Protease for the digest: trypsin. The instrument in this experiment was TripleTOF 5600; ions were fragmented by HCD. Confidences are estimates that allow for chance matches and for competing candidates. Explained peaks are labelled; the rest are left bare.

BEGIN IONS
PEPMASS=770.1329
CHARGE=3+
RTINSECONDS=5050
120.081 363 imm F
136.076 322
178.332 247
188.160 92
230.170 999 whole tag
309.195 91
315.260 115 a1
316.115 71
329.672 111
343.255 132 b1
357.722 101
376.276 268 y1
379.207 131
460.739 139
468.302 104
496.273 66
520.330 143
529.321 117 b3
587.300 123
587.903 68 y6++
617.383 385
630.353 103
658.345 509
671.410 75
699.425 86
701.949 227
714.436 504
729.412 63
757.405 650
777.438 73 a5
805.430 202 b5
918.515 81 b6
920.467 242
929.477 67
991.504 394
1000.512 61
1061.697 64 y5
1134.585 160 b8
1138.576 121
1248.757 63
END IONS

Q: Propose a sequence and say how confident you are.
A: [+229.1629]-IGEEFLTDLSQLK[+229.1629]K[+229.1629]
Confidence: high
Alternative assignments: none
Probably co-isolated: [+229.1629]-ENNAVYAFLGLTAPPGSK[+229.1629] [z=3] - y3 520.330, b3 587.300, y4 617.383, y5 714.436, b5 757.405, b6 920.467, b7 991.504, b8 1138.576